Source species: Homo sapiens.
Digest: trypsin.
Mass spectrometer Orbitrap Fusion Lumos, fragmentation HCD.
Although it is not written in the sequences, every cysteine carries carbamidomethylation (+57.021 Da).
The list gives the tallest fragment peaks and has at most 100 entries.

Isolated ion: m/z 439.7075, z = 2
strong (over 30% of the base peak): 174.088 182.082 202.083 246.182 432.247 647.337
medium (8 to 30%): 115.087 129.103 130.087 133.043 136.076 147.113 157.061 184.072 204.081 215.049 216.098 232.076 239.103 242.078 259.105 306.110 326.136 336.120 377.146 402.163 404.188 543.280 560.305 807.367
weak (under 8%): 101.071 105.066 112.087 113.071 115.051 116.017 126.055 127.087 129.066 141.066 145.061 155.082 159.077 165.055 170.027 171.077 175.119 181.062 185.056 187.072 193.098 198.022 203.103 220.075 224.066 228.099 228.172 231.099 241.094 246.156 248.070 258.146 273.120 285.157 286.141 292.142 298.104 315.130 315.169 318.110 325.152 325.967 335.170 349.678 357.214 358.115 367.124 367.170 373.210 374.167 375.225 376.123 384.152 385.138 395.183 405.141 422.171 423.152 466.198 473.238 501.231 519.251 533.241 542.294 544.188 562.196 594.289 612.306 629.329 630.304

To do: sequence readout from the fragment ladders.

The neutral mass calculated from the precursor m/z 439.7075 and charge 2+ is 877.400 Da.

Series: y; read from: C-terminus; start: water plus a proton (19.018):
y1 147.113: +128.095 = K
y2 246.182: +99.069 = V
y3 375.225: +129.043 = E
y4 432.247: +57.022 = G
y5 560.305: +128.058 = Q
y6 647.337: +87.032 = S
y7 807.367: +160.030 = C(+57.02)
Spacing between the final y ion and MH+: 71.04 = A

Sequence matched: ACSQGEVK (theoretical mass 877.396 Da).

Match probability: 99%
Explained peaks:
101.071: Q immonium
129.103: y1-H2O+
130.087: y1-NH3+
133.043: C(cam) immonium
147.113: y1+
204.081: a2+
228.172: y2-H2O+
232.076: b2+
246.182: y2+
273.120: internal-SQG
286.141: internal-GEV
315.130: internal-QGE
315.169: y6-H2O++
357.214: y3-H2O+
375.225: y3+
395.183: y7-H2O++
402.163: internal-SQGE
404.188: y7++
432.247: y4+
542.294: y5-H2O+
543.280: y5-NH3+
560.305: y5+
629.329: y6-H2O+
647.337: y6+
807.367: y7+